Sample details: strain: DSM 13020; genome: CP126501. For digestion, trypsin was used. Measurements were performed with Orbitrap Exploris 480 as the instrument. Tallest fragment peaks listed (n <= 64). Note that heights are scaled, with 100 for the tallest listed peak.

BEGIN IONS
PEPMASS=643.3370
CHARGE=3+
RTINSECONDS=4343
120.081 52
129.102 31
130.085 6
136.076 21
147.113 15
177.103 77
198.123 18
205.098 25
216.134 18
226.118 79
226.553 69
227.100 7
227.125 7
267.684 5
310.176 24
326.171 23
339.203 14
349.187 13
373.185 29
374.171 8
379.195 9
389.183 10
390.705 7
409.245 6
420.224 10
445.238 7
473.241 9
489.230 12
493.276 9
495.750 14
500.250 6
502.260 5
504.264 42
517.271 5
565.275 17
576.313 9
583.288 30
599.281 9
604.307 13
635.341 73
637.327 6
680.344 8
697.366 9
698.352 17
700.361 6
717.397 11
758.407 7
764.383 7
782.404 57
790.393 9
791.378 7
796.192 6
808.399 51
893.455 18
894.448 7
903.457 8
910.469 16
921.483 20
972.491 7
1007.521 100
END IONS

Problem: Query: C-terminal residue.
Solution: Lysine, symbol K.

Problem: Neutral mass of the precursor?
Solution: Mass (neutral) 1926.989 Da, computed as (m/z − 1.00728) × 3.

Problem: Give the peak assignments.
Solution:
ion	m/z
y8	1007.521
internal-PQ	226.118
a2	177.103
y5	635.341
y6	782.404
imm. F	120.081
b7	808.399
y8 2+	504.264
y1-H2O	129.102
b5	583.288
internal-PQF	373.185
b2	205.098
y2	310.176
internal-PEV	326.171
imm. Y	136.076
b8	921.483
internal-PQ-CO	198.123
internal-SK	216.134
b5-H2O	565.275
internal-PQFPEV	698.352
y7	910.469
y1	147.113
y8-NH3 2+	495.750
internal-PQL	339.203
b4	420.224
internal-YPQ	389.183
b7-H2O	790.393
internal-PQFPE	599.281
internal-FPEV	473.241
internal-FPE	374.171
b6	680.344
b7-NH3	791.378
y1-NH3	130.085
y3	409.245

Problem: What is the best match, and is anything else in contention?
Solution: GFSKYPQLPQFPEVYK
Probability: 99%